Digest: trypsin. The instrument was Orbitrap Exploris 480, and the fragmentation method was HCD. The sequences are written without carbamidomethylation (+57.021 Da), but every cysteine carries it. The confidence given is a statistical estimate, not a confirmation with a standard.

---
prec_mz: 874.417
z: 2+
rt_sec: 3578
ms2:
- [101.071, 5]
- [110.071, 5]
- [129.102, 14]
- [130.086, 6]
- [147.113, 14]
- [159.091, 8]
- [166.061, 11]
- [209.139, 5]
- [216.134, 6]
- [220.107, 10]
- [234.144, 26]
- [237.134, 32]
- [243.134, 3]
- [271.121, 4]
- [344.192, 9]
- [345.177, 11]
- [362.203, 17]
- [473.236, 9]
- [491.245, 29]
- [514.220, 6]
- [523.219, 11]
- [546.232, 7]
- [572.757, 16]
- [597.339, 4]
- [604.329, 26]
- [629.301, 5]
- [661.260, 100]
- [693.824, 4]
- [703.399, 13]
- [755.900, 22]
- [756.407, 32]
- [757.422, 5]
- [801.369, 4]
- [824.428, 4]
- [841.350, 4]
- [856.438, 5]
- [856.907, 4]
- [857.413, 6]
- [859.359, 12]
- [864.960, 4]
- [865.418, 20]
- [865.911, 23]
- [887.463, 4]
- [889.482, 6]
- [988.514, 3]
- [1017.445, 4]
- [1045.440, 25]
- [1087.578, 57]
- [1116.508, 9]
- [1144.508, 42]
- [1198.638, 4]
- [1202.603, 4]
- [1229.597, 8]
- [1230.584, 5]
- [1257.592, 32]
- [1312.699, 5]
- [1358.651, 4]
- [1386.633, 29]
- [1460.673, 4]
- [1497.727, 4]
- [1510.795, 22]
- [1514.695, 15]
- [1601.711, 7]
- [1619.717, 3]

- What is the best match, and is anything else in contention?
  - MREEDPTWVIEQSK: 0.99

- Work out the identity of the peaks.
  - 101.071: imm. Q
- 129.102: y1-H2O
- 130.086: y1-NH3
- 147.113: y1
- 159.091: imm. W
- 216.134: y2-H2O
- 234.144: y2
- 243.134: internal IE
- 271.121: b2-NH3
- 344.192: y3-H2O
- 345.177: y3-NH3
- 362.203: y3
- 473.236: y4-H2O
- 491.245: y4
- 514.220: b8-H2O++
- 523.219: b8++
- 546.232: b4
- 572.757: b9++
- 597.339: internal PTWVI
- 604.329: y5
- 629.301: b10++
- 661.260: b5
- 693.824: b11++
- 703.399: y6
- 801.369: b13++
- 841.350: b7-H2O
- 859.359: b7
- 865.418: precursor-H2O++
- 865.911: precursor-NH3++
- 889.482: y7
- 1017.445: a8
- 1045.440: b8
- 1087.578: y9
- 1116.508: a9
- 1144.508: b9
- 1202.603: y10
- 1229.597: a10
- 1257.592: b10
- 1386.633: b11
- 1514.695: b12
- 1601.711: b13
Further peaks fit a co-eluting peptide: VHPTGGPITMPVGDQIK, charge 2, m/z 873.96; its peaks: b2 237.134, y8 887.463, y9 988.514, y13 1312.699, y15 1510.795